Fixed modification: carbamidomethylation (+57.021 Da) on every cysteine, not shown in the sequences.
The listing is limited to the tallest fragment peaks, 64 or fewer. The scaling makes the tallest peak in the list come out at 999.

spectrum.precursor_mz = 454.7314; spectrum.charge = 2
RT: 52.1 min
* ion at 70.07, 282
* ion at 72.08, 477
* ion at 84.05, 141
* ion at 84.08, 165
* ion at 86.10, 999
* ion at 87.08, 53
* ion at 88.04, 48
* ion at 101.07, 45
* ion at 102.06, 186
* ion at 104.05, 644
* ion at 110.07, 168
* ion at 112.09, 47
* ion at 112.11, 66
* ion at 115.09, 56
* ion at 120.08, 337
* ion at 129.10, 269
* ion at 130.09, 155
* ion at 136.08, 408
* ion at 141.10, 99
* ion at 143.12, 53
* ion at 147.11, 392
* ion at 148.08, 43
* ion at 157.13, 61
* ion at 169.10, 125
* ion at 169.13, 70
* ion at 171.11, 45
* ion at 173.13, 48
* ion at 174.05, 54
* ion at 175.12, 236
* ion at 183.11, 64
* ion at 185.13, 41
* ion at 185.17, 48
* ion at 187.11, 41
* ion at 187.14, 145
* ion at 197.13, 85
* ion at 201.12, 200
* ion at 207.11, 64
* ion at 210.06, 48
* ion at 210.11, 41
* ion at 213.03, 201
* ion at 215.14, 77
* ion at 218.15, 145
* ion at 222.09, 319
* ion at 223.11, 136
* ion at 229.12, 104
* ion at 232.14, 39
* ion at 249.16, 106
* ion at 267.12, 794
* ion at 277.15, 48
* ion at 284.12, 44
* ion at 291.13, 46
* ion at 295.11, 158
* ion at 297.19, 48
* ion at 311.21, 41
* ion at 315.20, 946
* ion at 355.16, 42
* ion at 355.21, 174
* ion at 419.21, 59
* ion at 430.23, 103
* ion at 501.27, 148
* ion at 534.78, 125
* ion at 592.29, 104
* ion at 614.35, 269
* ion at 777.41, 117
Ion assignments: 147.11 is y1; 218.15 is y2; 315.20 is y3; 430.23 is y4; 501.27 is y5; 614.35 is y6; 777.41 is y7; 295.11 is b2; 129.10 is y1-18; 130.09 is y1-17; 201.12 is y2-17; 297.19 is y3-18; 267.12 is a2; 141.10 is PA-28 internal; 157.13 is IA-28 internal; 169.10 is PA internal; 185.13 is IA internal; 249.16 is YI-28 internal; 277.15 is YI internal; 284.12 is ADP internal; 355.16 is ADPA internal; 70.07 is immonium P; 84.08 is immonium K-17; 86.10 is immonium L/I; 88.04 is immonium D; 104.05 is immonium M; 136.08 is immonium Y
Leading candidate: MYIADPAK
Certainty: 99%
Modified residues: none
Molecular formula: C41H65N9O12S
Monoisotopic mass: 907.4473 Da
Precursor error: +1.0 ppm
Matched intensity: 63%
From protein: Peptidase S1 domain-containing protein (try-14, Q9GPA1)
Taxon: Caenorhabditis elegans
Peptide ends: one end was not made by the enzyme

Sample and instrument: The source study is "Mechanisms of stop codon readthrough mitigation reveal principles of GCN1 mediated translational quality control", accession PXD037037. The study's record names Caenorhabditis elegans and Homo sapiens. The protease here was trypsin. The spectra come from Q Exactive HF, and fragmentation was by HCD.